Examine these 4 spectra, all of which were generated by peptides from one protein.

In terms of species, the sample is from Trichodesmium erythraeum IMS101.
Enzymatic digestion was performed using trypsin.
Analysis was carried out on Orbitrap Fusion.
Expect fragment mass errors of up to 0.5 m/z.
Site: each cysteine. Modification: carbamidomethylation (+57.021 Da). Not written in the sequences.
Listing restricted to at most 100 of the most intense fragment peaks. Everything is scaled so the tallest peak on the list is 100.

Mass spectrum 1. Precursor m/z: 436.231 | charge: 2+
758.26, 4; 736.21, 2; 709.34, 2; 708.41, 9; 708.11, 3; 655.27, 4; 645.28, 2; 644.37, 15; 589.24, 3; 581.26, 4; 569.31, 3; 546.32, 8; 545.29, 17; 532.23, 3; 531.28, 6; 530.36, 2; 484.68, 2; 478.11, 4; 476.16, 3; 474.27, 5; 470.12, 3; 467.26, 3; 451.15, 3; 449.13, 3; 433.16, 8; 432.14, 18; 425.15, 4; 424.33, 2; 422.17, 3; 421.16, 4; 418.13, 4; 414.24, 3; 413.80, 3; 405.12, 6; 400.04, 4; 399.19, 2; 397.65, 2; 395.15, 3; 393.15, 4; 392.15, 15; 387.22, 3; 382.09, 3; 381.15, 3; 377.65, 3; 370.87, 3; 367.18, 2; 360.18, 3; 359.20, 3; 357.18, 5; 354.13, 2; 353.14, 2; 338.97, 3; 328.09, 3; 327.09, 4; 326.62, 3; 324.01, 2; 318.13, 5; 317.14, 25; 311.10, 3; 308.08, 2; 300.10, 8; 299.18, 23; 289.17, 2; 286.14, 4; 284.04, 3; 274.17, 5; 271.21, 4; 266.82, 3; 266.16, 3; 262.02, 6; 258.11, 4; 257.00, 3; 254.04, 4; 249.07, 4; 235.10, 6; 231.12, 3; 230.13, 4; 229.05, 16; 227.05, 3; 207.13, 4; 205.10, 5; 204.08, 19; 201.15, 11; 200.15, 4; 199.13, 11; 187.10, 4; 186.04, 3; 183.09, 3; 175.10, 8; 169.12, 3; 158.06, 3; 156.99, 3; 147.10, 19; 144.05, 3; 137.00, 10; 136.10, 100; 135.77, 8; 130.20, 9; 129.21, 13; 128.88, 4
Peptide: YYLDLGK
Confidence: 99%
Other possibilities: nothing close
Assignments: 147.10 = y1, 187.10 = y2-NH3, 204.08 = y2, 299.18 = y3-H2O or a2, 317.14 = y3, 327.09 = b2, 414.24 = y4-H2O, 432.14 = y4, 545.29 = y5, 546.32 = y5+i, 708.41 = y6, 709.34 = y6+i

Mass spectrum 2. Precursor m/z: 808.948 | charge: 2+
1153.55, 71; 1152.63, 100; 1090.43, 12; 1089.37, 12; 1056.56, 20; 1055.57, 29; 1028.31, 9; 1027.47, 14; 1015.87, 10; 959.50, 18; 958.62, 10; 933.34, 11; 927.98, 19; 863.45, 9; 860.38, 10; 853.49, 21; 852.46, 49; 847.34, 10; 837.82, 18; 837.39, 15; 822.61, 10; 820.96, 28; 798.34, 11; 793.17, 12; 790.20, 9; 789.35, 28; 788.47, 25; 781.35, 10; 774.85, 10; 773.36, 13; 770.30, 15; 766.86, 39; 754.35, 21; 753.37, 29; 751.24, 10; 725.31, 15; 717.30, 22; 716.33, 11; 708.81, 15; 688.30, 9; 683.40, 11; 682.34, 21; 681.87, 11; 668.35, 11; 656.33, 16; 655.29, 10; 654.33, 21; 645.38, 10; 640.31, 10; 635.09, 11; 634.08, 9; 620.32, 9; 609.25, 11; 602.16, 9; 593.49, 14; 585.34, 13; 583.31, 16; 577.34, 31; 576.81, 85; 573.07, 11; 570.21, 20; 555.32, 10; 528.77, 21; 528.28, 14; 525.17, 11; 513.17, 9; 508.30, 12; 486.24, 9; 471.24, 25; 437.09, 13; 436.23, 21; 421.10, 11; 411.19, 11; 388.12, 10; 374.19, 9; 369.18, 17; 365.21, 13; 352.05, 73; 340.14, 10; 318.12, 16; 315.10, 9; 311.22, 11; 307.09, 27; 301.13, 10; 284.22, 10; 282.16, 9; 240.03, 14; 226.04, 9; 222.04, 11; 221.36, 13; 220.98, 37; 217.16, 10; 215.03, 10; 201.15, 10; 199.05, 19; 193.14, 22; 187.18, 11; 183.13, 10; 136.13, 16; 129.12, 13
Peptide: GYMIPPGLAFVAVGPK
Confidence: 99%
Other possibilities: nothing close
Assignments: 136.13 = imm. Y, 220.98 = b2, 226.04 = y2-H2O, 301.13 = y3, 352.05 = b3, 471.24 = y5, 528.28 = y11(2+), 570.21 = y6, 576.81 = y12(2+), 688.30 = a7, 716.33 = b7, 717.30 = y7, 788.47 = y8, 958.62 = y10, 1055.57 = y11, 1056.56 = y11+i, 1152.63 = y12, 1153.55 = y12+i

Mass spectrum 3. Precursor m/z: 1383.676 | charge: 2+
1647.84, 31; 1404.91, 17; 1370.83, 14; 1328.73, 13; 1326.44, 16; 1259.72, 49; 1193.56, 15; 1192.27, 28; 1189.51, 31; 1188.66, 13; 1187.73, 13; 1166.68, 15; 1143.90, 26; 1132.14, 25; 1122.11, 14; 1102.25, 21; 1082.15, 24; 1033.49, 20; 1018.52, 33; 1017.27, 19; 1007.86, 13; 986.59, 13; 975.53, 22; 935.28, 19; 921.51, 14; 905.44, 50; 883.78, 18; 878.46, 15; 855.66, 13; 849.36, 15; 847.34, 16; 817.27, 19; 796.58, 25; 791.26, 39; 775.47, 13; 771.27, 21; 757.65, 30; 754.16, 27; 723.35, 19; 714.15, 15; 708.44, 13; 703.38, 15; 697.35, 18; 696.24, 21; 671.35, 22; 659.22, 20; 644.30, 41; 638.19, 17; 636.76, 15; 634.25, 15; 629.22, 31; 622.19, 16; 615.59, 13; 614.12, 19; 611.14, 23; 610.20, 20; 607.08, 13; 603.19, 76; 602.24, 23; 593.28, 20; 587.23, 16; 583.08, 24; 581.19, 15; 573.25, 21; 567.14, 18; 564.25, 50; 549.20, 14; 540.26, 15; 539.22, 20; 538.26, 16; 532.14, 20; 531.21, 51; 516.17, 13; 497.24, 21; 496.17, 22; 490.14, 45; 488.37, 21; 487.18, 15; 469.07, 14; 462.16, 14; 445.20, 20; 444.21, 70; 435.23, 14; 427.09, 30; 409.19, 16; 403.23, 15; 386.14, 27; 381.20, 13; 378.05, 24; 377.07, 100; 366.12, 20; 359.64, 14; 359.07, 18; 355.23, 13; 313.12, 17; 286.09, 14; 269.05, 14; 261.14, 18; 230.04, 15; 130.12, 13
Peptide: NDM[Oxidation]LILASSGTGAMEAGIINFLSPGDR
Confidence: 99%
Other possibilities: nothing close
Assignments: 230.04 = b2, 359.07 = b3-H2O, 377.07 = b3, 378.05 = b3+i, 444.21 = y4, 445.20 = y4+i, 462.16 = a4, 490.14 = b4, 531.21 = y5, 532.14 = y5+i, 603.19 = b5, 644.30 = y6, 791.26 = y7, 905.44 = y8, 1018.52 = y9, 1188.66 = y11, 1259.72 = y12, 1647.84 = y16

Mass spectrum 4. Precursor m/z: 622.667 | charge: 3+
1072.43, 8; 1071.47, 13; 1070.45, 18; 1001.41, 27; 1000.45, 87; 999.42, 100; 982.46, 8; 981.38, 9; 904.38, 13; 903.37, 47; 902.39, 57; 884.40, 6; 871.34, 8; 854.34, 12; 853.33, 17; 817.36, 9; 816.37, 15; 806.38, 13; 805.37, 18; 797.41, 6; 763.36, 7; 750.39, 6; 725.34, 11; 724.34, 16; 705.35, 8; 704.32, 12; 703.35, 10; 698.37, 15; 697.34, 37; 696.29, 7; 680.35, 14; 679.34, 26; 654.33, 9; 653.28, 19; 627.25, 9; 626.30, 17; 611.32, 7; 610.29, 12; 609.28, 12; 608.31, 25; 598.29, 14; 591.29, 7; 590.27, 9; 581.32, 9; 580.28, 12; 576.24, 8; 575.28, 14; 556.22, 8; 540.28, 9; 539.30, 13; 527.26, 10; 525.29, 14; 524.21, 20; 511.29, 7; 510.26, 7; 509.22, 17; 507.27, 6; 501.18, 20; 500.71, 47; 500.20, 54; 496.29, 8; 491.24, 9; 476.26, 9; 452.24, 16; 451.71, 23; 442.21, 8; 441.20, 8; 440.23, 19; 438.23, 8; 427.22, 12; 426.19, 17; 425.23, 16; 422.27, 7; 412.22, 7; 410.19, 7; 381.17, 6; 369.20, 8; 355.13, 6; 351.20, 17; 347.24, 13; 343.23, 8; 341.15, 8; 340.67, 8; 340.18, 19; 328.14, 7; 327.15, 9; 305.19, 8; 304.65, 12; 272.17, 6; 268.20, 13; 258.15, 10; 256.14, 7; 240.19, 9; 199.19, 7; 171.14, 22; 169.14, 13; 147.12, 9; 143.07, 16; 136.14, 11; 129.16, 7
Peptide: VASPAVTAVAPPTEVEAEK
Confidence: 99%
Other possibilities: nothing close
Assignments: 143.07 = a2, 147.12 = y1, 171.14 = b2, 258.15 = b3 or y2-H2O, 327.15 = a4, 347.24 = y3, 355.13 = b4, 426.19 = b5, 451.71 = y8(2+), 476.26 = y4, 500.20 = y9(2+), 507.27 = b6-H2O, 575.28 = y5, 598.29 = a7, 608.31 = b7-H2O, 609.28 = b7-H2O+i, 626.30 = b7, 627.25 = b7+i, 679.34 = b8-H2O, 680.35 = b8-H2O+i, 697.34 = b8, 698.37 = b8+i, 704.32 = y6, 805.37 = y7, 902.39 = y8, 999.42 = y9, 1070.45 = y10, 1071.47 = y10+i

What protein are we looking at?
Serine--glyoxylate transaminase (Tery_3167, Q10ZM9).

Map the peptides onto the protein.
NDMLILASSGTGAMEAGIINFLSPGDR (54-80), GYMIPPGLAFVAVGPK (195-210), YYLDLGK (223-229), VASPAVTAVAPPTEVEAEK (294-312).

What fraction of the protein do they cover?
covered=69; length=385 residues; coverage=18%